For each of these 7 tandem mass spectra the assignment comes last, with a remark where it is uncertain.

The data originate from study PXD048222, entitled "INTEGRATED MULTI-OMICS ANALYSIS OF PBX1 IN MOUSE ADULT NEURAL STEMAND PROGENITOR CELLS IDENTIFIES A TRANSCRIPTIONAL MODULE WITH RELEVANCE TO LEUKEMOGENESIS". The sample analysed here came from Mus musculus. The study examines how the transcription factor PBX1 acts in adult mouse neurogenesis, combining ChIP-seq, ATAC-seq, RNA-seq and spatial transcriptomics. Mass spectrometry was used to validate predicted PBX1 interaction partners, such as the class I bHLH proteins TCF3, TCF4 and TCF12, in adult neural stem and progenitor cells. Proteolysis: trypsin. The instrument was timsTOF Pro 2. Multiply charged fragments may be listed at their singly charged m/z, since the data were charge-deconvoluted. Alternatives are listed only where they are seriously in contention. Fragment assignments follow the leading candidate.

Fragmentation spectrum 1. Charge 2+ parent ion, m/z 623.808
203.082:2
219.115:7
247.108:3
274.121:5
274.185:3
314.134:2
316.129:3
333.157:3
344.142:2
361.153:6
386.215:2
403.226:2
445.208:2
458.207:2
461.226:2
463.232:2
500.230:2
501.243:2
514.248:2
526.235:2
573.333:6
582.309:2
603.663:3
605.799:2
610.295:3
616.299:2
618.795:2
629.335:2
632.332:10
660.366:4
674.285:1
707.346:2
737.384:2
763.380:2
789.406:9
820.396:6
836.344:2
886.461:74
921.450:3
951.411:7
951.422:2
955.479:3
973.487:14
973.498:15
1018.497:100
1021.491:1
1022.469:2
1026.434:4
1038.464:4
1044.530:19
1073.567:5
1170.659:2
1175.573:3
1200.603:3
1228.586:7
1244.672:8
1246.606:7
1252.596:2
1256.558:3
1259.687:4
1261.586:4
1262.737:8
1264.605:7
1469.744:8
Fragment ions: {"y2 +VR": 274.19, "y3 +E": 403.23, "y5 +GL": 573.33, "y6 +S": 660.37, "y7 +E": 789.41, "y8 +P": 886.46, "y9 +S": 973.50, "y10 +A": 1044.53, "y11 +M": 1175.57, "b2 +AM": 203.08, "b3 +A": 274.12, "b4 +S": 361.15, "b5 +P": 458.21, "b7 +ES": 674.29, "y9-H2O": 955.48, "y10-NH3++": 514.25, "a4": 333.16, "parent": 1246.61, "internal SPE": 314.13}
Ranked matches:
1) AMASPESGLEVR (prob. 0.99)
Modifications: none; Observed mass: 1245.601 Da

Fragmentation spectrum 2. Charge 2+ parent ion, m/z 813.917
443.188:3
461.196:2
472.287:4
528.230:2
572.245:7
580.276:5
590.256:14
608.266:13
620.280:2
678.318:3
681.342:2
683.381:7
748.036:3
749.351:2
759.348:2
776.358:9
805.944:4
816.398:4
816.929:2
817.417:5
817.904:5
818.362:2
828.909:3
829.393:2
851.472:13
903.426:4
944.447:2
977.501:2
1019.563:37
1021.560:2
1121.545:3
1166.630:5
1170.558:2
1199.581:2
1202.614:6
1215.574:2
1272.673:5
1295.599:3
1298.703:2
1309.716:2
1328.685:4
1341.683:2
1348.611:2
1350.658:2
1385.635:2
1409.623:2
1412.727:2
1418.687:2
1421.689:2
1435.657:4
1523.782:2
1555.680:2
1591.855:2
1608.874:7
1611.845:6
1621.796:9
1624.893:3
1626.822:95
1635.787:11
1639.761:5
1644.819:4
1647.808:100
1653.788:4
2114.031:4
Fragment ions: {"y4": 472.29, "y6 +PN": 683.38, "y8 +PA": 851.47, "y10 +PA": 1019.56, "y11 +F": 1166.63, "b6": 461.20, "b7 +F": 608.27, "b9 +PA": 776.36, "b11 +PA": 944.45, "b6-H2O": 443.19, "b7-H2O": 590.26, "a7": 580.28, "parent": 1626.82}
Ranked matches:
1) AGSTGSFPAPAPNPSLR (prob. 0.90)
Modifications: none; Observed mass: 1625.819 Da

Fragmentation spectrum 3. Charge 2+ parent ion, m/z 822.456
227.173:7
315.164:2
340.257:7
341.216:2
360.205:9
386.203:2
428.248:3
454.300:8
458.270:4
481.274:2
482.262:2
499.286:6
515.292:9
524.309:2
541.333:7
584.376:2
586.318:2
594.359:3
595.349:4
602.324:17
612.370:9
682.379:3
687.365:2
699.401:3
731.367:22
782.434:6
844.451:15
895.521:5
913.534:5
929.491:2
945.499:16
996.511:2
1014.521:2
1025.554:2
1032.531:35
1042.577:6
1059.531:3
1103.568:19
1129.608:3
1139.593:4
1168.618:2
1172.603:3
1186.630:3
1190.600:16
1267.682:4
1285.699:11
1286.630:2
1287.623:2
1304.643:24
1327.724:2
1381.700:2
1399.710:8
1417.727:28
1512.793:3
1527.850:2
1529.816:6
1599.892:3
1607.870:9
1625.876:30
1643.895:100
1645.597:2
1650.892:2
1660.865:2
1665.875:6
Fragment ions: {"y12": 1190.60, "y13 +N": 1304.64, "y14 +L": 1417.73, "b2 +IL": 227.17, "b3 +L": 340.26, "b4 +N": 454.30, "b8": 782.43, "b9 +I": 895.52, "y7-H2O": 731.37, "y8-H2O": 844.45, "y13-H2O": 1286.63, "y13-NH3": 1287.62, "y14-H2O": 1399.71, "y15-H2O": 1512.79, "parent": 1643.90, "internal INS": 315.16, "internal LLN": 341.22}
Ranked matches:
1) ILLNAGAEINSRTGSK (prob. 0.90)
Modifications: none; Observed mass: 1642.897 Da

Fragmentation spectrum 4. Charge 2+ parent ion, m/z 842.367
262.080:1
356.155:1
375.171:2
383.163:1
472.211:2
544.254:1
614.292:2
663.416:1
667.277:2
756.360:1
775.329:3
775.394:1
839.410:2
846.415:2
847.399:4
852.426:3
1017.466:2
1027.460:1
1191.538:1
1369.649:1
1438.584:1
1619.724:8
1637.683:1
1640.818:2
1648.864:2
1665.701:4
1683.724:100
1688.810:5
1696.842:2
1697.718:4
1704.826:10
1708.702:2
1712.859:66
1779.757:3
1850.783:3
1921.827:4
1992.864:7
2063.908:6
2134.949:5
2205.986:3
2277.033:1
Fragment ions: {"y7": 775.33, "y9 +EL": 1017.47, "b3 +NM[+15.9949]L": 375.17, "b5 +YE": 667.28, "parent": 1683.72}
Ranked matches:
1) NM[+15.9949]LYEELSSSHSDR (prob. 0.60)
Observed mass: 1682.719 Da

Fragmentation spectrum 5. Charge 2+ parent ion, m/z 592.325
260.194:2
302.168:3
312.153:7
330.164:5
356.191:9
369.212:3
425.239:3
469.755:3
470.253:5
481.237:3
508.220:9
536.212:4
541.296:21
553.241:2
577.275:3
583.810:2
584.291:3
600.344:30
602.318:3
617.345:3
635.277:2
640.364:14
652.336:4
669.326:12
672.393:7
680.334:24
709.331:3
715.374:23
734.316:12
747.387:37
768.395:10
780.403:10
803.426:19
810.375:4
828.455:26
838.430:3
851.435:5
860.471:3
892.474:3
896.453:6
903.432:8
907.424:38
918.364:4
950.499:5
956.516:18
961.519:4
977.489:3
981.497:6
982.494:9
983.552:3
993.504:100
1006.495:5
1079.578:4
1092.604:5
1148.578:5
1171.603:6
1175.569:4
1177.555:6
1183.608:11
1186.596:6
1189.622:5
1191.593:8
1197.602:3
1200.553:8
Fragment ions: {"y7": 828.46, "y8 +Q": 956.52, "b3 +NIQ": 356.19, "b6 +HTD": 709.33, "b8 +KL": 950.50, "y8-H2O++": 469.76, "y8-NH3++": 470.25, "b5-NH3": 577.28, "parent-NH3++": 583.81}
Ranked matches:
1) NIQHTDKLSK (prob. 0.90)
Modifications: none; Observed mass: 1182.635 Da

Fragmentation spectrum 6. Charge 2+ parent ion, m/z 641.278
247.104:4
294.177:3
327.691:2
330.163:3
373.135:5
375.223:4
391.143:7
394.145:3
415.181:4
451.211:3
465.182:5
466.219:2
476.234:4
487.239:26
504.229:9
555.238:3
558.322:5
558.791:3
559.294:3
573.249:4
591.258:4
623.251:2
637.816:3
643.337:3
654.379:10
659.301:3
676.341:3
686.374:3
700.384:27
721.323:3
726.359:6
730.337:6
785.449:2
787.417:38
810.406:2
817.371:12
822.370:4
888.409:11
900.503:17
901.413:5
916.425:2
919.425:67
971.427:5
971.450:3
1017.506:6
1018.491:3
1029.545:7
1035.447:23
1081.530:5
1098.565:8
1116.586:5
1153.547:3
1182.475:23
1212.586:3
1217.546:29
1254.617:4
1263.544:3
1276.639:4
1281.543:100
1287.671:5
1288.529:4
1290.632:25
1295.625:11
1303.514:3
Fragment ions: {"y2 +FK": 294.18, "y5 +SDY": 659.30, "y6 +A": 730.34, "y7 +S": 817.37, "y8 +A": 888.41, "y9 +M[+15.9949]": 1035.45, "y10 +M[+15.9949]": 1182.48, "b3 +VM[+15.9949]M[+15.9949]": 394.15, "b4 +A": 465.18, "b6 +SA": 623.25, "y4-NH3": 555.24, "y9-CH4SO": 971.45, "parent": 1281.54}
Ranked matches:
1) VM[+15.9949]M[+15.9949]ASASDYFK (prob. 0.99)
Modifications: oxidation on M2 and oxidation on M3; Observed mass: 1280.541 Da

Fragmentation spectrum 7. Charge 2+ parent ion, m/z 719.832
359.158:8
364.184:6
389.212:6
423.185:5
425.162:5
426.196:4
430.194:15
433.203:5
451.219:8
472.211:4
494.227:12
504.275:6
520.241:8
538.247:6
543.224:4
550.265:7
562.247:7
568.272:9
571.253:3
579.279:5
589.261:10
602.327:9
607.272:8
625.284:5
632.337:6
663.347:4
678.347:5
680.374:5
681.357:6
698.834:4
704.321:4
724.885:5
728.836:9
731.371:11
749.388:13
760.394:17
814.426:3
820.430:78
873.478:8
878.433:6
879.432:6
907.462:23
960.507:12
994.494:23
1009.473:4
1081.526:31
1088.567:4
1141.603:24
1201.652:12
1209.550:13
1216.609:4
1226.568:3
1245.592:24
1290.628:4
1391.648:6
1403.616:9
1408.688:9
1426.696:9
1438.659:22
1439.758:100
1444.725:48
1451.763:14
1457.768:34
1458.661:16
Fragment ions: {"y3 +M[+15.9949]EK": 423.19, "y4 +A": 494.23, "y6 +AL": 678.35, "y7 +A": 749.39, "y8 +E": 878.43, "y9 +M": 1009.47, "y11 +EA": 1209.55, "b3 +TQE": 359.16, "b4 +A": 430.19, "y7-H2O": 731.37, "y8-CH4SO": 814.43, "b5-H2O": 543.22, "parent": 1438.66, "y8 iso1": 879.43}
Ranked matches:
1) TQEAMEAALAM[+15.9949]EK (prob. 0.90)
Modifications: oxidation on M11; Observed mass: 1437.649 Da